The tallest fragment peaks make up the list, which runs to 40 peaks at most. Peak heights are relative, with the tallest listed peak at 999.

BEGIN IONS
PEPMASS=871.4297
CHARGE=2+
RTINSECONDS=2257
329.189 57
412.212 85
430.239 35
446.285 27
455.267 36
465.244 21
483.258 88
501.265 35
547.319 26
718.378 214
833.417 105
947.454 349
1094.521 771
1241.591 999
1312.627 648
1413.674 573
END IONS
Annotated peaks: 547.319 y5, 718.378 y7, 833.417 y8, 947.454 y9, 1094.521 y10, 1241.591 y11, 1312.627 y12, 1413.674 y13, 501.265 b6, 483.258 b6-H2O
Potential peptides: {"SGLATAFFNDGNTSLAR": 0.99}
PTMs: none
Calculated mass: 1740.8431 Da
Mass error: +1.0 ppm
Intensity explained: 94%
Backbone bonds with an ion: 8 of 16
Measured neutral mass: 1740.845 Da
Residues whose order the peaks leave open: S1-A4, G11-N12, T13-R17

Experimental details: The sample originates from Arabidopsis thaliana. Sample conditions: material: rosette leaf, StrepTactin affinity eluate. Protease: trypsin. Instrument for these spectra: Q Exactive.